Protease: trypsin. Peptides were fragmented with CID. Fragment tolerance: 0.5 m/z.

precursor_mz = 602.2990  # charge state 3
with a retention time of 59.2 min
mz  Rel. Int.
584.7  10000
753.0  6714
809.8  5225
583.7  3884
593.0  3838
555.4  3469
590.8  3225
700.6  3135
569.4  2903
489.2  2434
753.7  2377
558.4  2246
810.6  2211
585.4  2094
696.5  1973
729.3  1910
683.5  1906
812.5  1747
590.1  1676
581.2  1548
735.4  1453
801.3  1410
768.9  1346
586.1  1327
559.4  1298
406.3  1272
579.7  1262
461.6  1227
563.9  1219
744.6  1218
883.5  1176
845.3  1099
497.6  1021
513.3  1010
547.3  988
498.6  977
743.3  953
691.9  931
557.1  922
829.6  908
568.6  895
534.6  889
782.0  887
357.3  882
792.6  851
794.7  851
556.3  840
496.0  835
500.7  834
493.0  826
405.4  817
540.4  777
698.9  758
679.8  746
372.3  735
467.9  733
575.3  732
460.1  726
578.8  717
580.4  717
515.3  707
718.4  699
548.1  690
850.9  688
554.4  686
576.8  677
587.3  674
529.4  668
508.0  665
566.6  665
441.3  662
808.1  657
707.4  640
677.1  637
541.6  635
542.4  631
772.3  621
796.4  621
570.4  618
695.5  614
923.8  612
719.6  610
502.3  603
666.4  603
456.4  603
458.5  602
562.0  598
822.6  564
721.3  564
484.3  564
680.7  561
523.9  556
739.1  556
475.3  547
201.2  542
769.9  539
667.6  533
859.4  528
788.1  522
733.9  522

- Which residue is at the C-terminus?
  It is arginine (R).

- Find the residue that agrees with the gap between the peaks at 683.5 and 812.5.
  A residue mass of 129.0, that of glutamate (E), matches the observed gap of 129.0.

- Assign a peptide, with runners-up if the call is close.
  DANPNAIILAENYGSSR (high, 99%)

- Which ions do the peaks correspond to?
  y4 406.3
y5 569.4
y6 683.5
y7 812.5
y8 883.5
y10 2+ 555.4
y14 2+ 753.0
b7 696.5
b8 2+ 405.4
b10 2+ 497.6
b11 2+ 562.0
b13 2+ 700.6
y6-NH3 666.4
y5 13C 570.4

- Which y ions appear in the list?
  y4, y5, y6, y7, y8, y10 and y14.

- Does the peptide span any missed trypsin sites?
  None present.

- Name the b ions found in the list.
  b7, b8, b10, b11 and b13.

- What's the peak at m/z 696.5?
  The ion at m/z 696.5 is b7, corresponding to the first 7 residues (DANPNAI), charge 1+.